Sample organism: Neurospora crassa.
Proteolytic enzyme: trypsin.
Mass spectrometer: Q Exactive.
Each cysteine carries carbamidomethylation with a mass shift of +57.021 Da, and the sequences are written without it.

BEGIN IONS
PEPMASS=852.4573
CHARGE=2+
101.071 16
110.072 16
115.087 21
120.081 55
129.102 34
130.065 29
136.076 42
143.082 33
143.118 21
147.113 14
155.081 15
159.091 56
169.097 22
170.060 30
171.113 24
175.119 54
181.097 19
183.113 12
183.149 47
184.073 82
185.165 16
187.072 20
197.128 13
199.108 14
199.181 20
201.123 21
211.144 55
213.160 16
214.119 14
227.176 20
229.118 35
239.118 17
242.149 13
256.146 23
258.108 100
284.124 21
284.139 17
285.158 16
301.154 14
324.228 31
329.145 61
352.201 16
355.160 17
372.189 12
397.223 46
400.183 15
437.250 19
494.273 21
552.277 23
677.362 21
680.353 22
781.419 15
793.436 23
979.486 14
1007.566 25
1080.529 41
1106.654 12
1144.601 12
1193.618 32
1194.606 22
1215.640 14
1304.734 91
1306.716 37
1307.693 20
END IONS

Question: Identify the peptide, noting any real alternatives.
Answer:
  AADAAPTVTLLWAFTR: 0.99

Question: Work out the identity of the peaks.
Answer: {"115.087": "a2", "120.081": "imm(F)", "143.082": "b2", "159.091": "imm(W)", "175.119": "y1", "258.108": "b3", "329.145": "b4", "355.160": "DAAP internal", "372.189": "a5", "400.183": "b5", "494.273": "y4", "680.353": "y5", "781.419": "y14(2+)", "793.436": "y6", "1007.566": "y8", "1304.734": "y11"}

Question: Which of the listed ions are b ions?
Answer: b2, b3, b4 and b5.

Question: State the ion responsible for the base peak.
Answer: m/z 258.108 is b3: the first 3 residues (AAD), charge 1+.